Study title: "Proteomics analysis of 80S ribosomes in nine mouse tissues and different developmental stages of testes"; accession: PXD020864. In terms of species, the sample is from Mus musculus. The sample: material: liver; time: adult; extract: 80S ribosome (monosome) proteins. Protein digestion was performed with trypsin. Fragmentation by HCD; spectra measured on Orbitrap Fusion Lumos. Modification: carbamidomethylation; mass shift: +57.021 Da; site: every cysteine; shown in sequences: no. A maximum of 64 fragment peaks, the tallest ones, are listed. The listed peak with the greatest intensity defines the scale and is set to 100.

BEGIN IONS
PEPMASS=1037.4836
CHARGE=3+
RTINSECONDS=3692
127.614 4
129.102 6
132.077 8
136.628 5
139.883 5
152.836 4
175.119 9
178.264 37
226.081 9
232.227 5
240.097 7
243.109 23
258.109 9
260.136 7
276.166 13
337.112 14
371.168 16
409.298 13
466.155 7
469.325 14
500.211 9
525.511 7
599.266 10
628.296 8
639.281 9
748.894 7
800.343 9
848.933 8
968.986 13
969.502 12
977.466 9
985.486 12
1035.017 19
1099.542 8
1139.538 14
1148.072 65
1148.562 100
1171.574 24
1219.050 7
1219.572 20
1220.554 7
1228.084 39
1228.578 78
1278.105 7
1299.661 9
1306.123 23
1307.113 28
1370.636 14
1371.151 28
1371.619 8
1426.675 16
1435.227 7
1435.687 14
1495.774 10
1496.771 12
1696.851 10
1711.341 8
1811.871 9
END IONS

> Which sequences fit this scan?
NQQEGVCPEGSIDNSPVKWCALSHLER
Certainty: 0.99
Other possibilities: -

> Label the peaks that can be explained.
y1: 175.12
y8: 985.49
y9: 1171.57
y10: 1299.66
y12: 1495.77
y14: 1696.85
y14^2+: 848.93
y15: 1811.87
y18^2+: 1035.02
y19^2+: 1099.54
y20^2+: 1148.07
y21^2+: 1228.08
y23^2+: 1306.12
y24^2+: 1370.64
b2: 243.11
b3: 371.17
b4: 500.21
y20-NH3^2+: 1139.54
y21-NH3^2+: 1219.57
b2-NH3: 226.08
b6-NH3: 639.28
internal QE-H2O: 240.10
internal QE: 258.11
internal PEGSID: 599.27
y21^2+ 13C: 1228.58
y12 13C: 1496.77

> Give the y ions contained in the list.
y1, y8, y9, y10, y12, y14, y15, y18, y19, y20, y21, y23 and y24.

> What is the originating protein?
Serotransferrin (Tf, Q921I1), residues 344 to 370.